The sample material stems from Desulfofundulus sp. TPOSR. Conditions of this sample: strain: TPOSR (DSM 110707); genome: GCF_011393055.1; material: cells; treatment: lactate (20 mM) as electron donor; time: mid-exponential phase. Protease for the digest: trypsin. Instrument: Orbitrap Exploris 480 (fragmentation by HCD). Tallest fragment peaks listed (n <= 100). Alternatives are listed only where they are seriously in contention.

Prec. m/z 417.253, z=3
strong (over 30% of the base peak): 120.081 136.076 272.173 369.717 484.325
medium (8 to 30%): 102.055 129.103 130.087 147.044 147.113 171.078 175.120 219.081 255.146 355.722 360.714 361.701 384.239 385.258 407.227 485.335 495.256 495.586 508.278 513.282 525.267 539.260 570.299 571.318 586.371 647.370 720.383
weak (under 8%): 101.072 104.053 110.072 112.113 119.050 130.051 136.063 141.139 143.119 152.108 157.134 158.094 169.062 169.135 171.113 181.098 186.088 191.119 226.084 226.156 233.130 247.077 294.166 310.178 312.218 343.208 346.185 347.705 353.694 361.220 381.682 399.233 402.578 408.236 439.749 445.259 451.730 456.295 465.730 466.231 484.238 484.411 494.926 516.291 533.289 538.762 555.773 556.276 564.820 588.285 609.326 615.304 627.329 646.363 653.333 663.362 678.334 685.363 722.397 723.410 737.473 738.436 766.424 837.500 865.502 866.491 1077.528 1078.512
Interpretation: RGVAEGT[Dehydrated]IVIPR [0.90]
Chemical formula: C55H96N18O15 | Calculated monoisotopic mass: 1248.7303 Da | Share of listed intensity explained: 23% | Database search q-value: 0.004 | Protein match: Phosphomethylpyrimidine synthase (SAMN02745219_03344, A0A1M6M6L5) | Observed mass: 1248.737 Da | Residues the ladder does not order: R1-A4
Ion assignments:
m/z 484.325: y4
m/z 272.173: y2
m/z 385.258: y3
m/z 175.120: y1
m/z 255.146: y2-NH3
m/z 513.282: b5
m/z 570.299: b6
m/z 384.239: b4
m/z 102.055: immonium E
m/z 766.424: b8
m/z 865.502: b9
m/z 158.094: y1-NH3
m/z 653.333: b7
m/z 837.500: a9
m/z 737.473: y7